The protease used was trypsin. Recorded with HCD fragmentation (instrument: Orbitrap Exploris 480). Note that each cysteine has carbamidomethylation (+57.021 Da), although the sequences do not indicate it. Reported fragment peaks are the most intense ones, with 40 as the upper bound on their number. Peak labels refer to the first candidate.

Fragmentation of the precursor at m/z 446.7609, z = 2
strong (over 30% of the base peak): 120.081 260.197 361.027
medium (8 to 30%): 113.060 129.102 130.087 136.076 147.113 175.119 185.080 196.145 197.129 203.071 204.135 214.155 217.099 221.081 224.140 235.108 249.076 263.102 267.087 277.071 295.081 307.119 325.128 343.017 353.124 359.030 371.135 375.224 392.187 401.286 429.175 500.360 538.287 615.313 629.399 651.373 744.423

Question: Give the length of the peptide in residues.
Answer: 7 amino acid residues.

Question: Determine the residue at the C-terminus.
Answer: Lysine (K)

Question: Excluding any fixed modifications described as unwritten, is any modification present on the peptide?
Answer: No, none.

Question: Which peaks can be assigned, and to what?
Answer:
y2	260.197
y1	147.113
y1-H2O	129.102
immonium Y	136.076
b5-H2O	615.313
y4	538.287
y5	651.373
y3	375.224
a2	214.155
y1-NH3	130.087
b2-H2O	224.140

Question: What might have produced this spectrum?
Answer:
#1 QLLYDLK	confident, 99%

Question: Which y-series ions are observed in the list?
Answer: y1, y2, y3, y4 and y5.

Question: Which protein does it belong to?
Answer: C-1-tetrahydrofolate synthase, cytoplasmic (MTHFD1, P11586), residues 813 to 819.

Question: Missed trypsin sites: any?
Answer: It has none.

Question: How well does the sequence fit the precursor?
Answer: Using the theoretical m/z of 446.7606, one obtains an error of +0.8 ppm.